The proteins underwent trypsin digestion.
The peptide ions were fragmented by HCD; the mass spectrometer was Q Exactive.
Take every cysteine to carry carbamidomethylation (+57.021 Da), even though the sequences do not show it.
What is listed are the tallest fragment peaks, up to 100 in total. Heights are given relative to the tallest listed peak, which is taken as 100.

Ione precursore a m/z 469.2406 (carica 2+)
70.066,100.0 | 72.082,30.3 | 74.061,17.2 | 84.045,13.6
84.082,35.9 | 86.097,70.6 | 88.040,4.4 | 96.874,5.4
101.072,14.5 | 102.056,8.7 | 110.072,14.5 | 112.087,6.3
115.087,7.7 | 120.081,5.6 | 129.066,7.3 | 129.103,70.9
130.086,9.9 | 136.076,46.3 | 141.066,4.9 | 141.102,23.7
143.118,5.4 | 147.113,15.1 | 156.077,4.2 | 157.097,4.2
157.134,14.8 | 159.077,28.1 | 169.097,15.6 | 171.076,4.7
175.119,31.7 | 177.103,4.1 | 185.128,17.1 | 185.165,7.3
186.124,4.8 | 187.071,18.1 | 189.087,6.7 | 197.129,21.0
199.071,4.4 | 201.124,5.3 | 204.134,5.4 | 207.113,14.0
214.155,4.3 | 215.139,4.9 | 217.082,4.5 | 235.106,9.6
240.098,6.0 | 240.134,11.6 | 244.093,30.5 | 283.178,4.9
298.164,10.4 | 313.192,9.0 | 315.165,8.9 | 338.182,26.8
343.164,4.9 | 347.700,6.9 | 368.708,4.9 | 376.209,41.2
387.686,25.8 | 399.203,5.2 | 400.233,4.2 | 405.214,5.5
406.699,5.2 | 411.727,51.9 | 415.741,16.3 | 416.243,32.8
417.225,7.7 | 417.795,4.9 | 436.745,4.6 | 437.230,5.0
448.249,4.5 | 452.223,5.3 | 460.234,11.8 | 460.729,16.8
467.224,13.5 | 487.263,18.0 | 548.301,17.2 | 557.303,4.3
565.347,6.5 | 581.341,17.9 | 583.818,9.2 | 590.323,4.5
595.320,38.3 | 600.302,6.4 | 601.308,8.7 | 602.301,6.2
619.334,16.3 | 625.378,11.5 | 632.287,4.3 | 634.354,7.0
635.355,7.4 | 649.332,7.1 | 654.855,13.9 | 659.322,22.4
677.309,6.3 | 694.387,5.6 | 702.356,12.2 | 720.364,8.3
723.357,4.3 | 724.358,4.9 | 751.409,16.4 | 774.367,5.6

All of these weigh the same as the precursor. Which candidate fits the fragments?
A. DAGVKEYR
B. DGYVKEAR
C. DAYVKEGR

A
Compare the matched b and y ions: 14 for A, 2 for B and 5 for C.

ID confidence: very high, 99%
Ions assigned: 411.727 (y_7^2), 136.076 (immonium Y), 376.209 (y_6^2), 595.320 (y_4), 84.082 (immonium K-NH3), 175.119 (y_1), 244.093 (b_3), 72.082 (immonium V), 159.077 (a_2), 338.182 (y_2), 187.071 (b_2), 460.729 (prec-NH3^2), 751.409 (y_6), 84.045 (immonium E-H2O), 467.224 (y_3), 460.234 (prec-H2O^2), 298.164 (y_4^2), 315.165 (a_4), 102.056 (immonium E), 347.700 (y_5^2), 600.302 (b_6), 112.087 (immonium R-NH3), 694.387 (y_5), 343.164 (b_4), 88.040 (a_1)